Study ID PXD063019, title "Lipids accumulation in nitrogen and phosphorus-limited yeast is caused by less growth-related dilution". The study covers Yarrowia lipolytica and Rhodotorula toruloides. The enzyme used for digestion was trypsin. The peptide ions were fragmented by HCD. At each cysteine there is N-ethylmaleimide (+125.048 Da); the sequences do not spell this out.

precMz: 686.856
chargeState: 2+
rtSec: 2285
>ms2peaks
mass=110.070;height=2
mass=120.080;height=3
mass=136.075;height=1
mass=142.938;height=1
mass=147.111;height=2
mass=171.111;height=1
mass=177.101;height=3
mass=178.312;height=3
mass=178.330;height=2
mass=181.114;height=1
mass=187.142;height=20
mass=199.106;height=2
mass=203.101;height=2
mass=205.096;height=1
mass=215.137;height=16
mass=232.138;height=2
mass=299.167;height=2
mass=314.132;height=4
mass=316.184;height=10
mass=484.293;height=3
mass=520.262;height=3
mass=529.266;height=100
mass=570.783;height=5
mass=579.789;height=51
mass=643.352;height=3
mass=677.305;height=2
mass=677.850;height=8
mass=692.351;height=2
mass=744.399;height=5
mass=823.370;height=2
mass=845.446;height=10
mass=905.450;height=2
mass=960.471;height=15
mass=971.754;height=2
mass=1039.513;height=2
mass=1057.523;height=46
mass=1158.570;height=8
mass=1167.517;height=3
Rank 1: TITPDTTNPSLGR
ID confidence: 99%
Modified residues: none
Monoisotopic mass: 1371.6994 Da
Share of listed intensity explained: 89%
Bond coverage: 7 of 12
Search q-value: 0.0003
Observed mass: 1371.697 Da
Peptide ends: one end was not made by the enzyme
Fragment assignments: {"y_2": 232.138, "y_6": 643.352, "y_7": 744.399, "y_8": 845.446, "y_9": 960.471, "y_10": 1057.523, "y_10^2": 529.266, "y_11": 1158.570, "y_11^2": 579.789, "b_2": 215.137, "b_3": 316.184, "y_10-H2O": 1039.513, "y_10-H2O^2": 520.262, "y_11-H2O^2": 570.783, "a_2": 187.142, "parent-H2O^2": 677.850, "internal LG": 171.111, "internal TP": 199.106, "internal TT": 203.101, "internal TPD": 314.132}